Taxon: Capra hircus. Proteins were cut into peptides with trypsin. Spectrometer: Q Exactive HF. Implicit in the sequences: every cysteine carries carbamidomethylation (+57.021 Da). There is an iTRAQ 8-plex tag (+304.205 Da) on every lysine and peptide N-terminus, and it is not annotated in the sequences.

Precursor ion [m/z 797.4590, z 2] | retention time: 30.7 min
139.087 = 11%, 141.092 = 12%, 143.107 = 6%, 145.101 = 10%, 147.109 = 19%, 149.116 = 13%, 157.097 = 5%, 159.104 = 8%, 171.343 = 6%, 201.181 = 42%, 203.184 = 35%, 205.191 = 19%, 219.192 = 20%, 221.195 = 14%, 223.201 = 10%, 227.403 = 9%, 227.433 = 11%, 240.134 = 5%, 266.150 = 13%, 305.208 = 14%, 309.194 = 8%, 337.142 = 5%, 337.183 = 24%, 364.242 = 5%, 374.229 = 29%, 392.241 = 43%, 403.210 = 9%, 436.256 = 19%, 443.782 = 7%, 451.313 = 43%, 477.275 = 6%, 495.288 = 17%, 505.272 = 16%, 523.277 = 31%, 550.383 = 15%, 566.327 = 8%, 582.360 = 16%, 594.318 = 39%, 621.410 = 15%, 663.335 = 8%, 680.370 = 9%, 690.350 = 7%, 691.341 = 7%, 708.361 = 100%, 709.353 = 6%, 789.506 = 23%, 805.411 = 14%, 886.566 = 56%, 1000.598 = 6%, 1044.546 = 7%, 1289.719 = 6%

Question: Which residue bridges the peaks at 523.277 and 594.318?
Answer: The spacing comes out at 71.041. That corresponds to alanine (A), residue mass 71.037.

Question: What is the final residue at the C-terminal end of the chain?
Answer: It is lysine (K).

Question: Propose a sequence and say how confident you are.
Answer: SMANPPAAVK
Certainty: 0.99
Alternatives: n/a

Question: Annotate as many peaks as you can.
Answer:
* 240.134 = internal PAA
* 305.208 = intact tag
* 337.183 = internal PPAA
* 364.242 = a1
* 392.241 = b1
* 443.782 = y6++
* 451.313 = y1
* 495.288 = a2
* 505.272 = b2-H2O
* 523.277 = b2
* 550.383 = y2
* 566.327 = a3
* 594.318 = b3
* 621.410 = y3
* 690.350 = b4-H2O
* 691.341 = b4-NH3
* 708.361 = b4
* 789.506 = y5
* 805.411 = b5
* 886.566 = y6
* 1000.598 = y7
* 1044.546 = b8

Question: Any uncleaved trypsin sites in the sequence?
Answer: No missed cleavages.

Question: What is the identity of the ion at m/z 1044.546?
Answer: The m/z 1044.546 peak is b8, meaning the first 8 residues (SMANPPAA), charge 1+.

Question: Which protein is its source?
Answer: Cytoplasmic dynein 1 heavy chain 1 (DYNC1H1, A0A452FYL3), residues 3304 to 3313; number of other genes with the same peptide: 1.

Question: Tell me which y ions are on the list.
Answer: y1, y2, y3, y5, y6 and y7.